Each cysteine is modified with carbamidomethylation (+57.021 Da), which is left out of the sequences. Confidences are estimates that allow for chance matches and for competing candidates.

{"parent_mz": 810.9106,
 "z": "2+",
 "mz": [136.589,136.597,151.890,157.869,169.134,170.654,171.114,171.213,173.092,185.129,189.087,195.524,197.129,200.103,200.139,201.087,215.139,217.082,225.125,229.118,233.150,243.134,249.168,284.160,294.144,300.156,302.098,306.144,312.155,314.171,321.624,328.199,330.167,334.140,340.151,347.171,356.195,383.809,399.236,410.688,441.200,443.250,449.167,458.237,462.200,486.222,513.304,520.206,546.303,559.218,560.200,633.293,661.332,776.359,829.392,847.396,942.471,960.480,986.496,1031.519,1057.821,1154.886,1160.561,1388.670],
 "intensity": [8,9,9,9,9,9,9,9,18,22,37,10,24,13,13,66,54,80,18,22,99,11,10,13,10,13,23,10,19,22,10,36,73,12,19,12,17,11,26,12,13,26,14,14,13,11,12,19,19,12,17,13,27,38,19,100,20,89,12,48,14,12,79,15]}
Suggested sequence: AKQAFDDAIAELDTL
Reliability: 0.99
Mods: none | Chemical formula: C71H113N17O26 | Precursor error: +1.5 ppm | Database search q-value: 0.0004
Identified fragments: 173.092 = internal AE-CO, 185.129 = internal AI, 189.087 = internal DT-CO, 200.103 = internal QA, 200.139 = b2, 201.087 = internal AE, 215.139 = y2-H2O, 217.082 = internal DT, 225.125 = internal EL-H2O, 229.118 = internal LD, 233.150 = y2, 243.134 = internal EL, 300.156 = internal DAI, 302.098 = internal DDA, 314.171 = internal IAE, 328.199 = b3, 330.167 = y3-H2O, 334.140 = internal AFD, 347.171 = internal QAF, 399.236 = b4, 443.250 = y4-H2O, 449.167 = internal AFDD, 462.200 = internal QAFD, 546.303 = b5, 661.332 = b6, 776.359 = b7, 829.392 = b8-H2O, 847.396 = b8, 942.471 = b9-H2O, 960.480 = b9, 1031.519 = b10, 1160.561 = b11, 1388.670 = b13

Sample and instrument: The specimen is from Caenorhabditis elegans. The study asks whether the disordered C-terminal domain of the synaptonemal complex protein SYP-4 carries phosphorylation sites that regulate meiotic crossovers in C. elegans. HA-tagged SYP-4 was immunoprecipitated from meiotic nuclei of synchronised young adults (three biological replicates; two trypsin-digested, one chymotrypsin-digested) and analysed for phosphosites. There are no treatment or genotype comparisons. Sample conditions: strain: syp-4::ha(ie29); gfp::cosa-1(meIs8); genotype: HA-tagged SYP-4, GFP-tagged COSA-1; material: meiotic nuclei from germline; time: young adult (48 hours after L1); medium: peptone-enriched nematode growth medium with E. coli OP50; treatment: bait: anti-HA antibody (SYP-4::HA); extract: anti-HA immunoprecipitation, in-gel digestion. Enzymatic digestion was performed using chymotrypsin.